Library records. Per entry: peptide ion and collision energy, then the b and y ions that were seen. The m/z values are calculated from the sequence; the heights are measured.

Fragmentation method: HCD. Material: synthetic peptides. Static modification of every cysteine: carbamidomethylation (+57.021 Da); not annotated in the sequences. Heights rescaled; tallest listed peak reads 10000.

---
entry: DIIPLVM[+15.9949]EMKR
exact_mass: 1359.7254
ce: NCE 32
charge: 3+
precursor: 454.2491
ions:
  - [175.119, 2061, "y1"]
  - [229.118, 4644, "b2"]
  - [303.214, 310, "y2"]
  - [342.202, 233, "b3"]
  - [355.670, 369, "y5^2"]
  - [405.204, 1515, "y6^2"]
  - [434.254, 967, "y3"]
  - [461.746, 1368, "y7^2"]
  - [510.272, 10000, "y8^2"]
  - [563.297, 1061, "y4"]
  - [566.815, 1037, "y9^2"]
  - [710.332, 2113, "y5"]
  - [809.401, 3054, "y6"]
  - [922.485, 1372, "y7"]
  - [1019.538, 243, "y8"]

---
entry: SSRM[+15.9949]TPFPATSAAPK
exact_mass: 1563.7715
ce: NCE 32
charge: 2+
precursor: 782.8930
ions:
  - [147.113, 905, "y1"]
  - [244.166, 10000, "y2"]
  - [315.203, 1527, "y3"]
  - [331.172, 270, "b3"]
  - [386.240, 284, "y4"]
  - [460.718, 214, "b8^2"]
  - [473.272, 511, "y5"]
  - [496.237, 522, "b9^2"]
  - [546.761, 407, "b10^2"]
  - [574.320, 426, "y6"]
  - [579.255, 306, "b5"]
  - [590.277, 130, "b11^2"]
  - [625.795, 117, "b12^2"]
  - [661.314, 348, "b13^2"]
  - [742.409, 1152, "y8"]
  - [823.377, 1774, "b7"]
  - [986.531, 1023, "y10"]
  - [991.467, 429, "b9"]
  - [1087.578, 285, "y11"]
  - [1092.514, 228, "b10"]
  - [1179.546, 229, "b11"]
  - [1250.583, 721, "b12"]
  - [1321.620, 3191, "b13"]

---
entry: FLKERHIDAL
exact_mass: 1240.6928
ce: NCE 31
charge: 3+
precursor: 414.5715
ions:
  - [132.102, 6948, "y1"]
  - [203.139, 1379, "y2"]
  - [261.160, 938, "b2"]
  - [337.703, 199, "b5^2"]
  - [406.232, 2322, "b6^2"]
  - [462.774, 1033, "b7^2"]
  - [491.277, 1083, "y8^2"]
  - [518.297, 282, "b4"]
  - [520.288, 10000, "b8^2"]
  - [547.819, 498, "y9^2"]
  - [555.806, 1832, "b9^2"]
  - [674.398, 853, "b5"]
  - [724.410, 224, "y6"]
  - [811.457, 1752, "b6"]
  - [853.453, 558, "y7"]
  - [1039.568, 192, "b8"]

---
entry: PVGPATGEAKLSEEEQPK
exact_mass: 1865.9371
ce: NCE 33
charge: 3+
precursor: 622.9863
ions:
  - [147.113, 3848, "y1"]
  - [197.128, 3481, "b2"]
  - [244.166, 5049, "y2"]
  - [254.150, 1509, "b3"]
  - [422.240, 519, "b5"]
  - [501.267, 793, "y4"]
  - [511.287, 449, "b11^2"]
  - [544.285, 602, "y9^2"]
  - [579.804, 401, "y10^2"]
  - [580.309, 572, "b7"]
  - [630.309, 1279, "y5"]
  - [672.836, 721, "y12^2"]
  - [709.352, 680, "b8"]
  - [723.360, 1440, "y13^2"]
  - [758.878, 1087, "y14^2"]
  - [759.352, 1450, "y6"]
  - [780.389, 1301, "b9"]
  - [807.404, 2104, "y15^2"]
  - [835.915, 10000, "y16^2"]
  - [846.384, 2974, "y7"]
  - [885.449, 3037, "y17^2"]
  - [959.468, 2400, "y8"]
  - [1344.664, 729, "y12"]

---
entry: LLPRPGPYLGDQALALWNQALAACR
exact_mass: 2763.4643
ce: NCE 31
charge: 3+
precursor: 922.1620
ions:
  - [175.119, 1346, "y1"]
  - [227.175, 1599, "b2"]
  - [324.228, 96, "b3"]
  - [335.150, 2688, "y2"]
  - [395.205, 143, "y7^2"]
  - [406.187, 4429, "y3"]
  - [447.763, 80, "b8^2"]
  - [452.227, 133, "y8^2"]
  - [477.224, 7437, "y4"]
  - [480.329, 1318, "b4"]
  - [504.305, 251, "b9^2"]
  - [545.267, 486, "y9^2"]
  - [590.308, 5015, "y5"]
  - [601.809, 236, "y10^2"]
  - [654.359, 2542, "b12^2"]
  - [661.345, 5767, "y6"]
  - [689.878, 8540, "b13^2"]
  - [746.420, 2673, "b14^2"]
  - [781.938, 4929, "b15^2"]
  - [789.404, 4055, "y7"]
  - [838.480, 1360, "b16^2"]
  - [894.520, 946, "b8"]
  - [903.447, 9463, "y8"]
  - [931.520, 749, "b17^2"]
  - [988.541, 282, "b18^2"]
  - [1007.604, 901, "b9"]
  - [1052.571, 389, "b19^2"]
  - [1064.625, 431, "b10"]
  - [1088.089, 432, "b20^2"]
  - [1089.526, 10000, "y9"]
  - [1143.078, 134, "y21^2"]
  - [1179.652, 1235, "b11"]
  - [1202.610, 4771, "y10"]
  - [1269.655, 598, "y23^2"]
  - [1273.647, 4390, "y11"]
  - [1307.711, 429, "b12"]
  - [1378.748, 1340, "b13"]
  - [1386.731, 1268, "y12"]
  - [1457.768, 416, "y13"]
  - [1491.832, 820, "b14"]
  - [1562.869, 1342, "b15"]
  - [1675.953, 1231, "b16"]
  - [1862.032, 141, "b17"]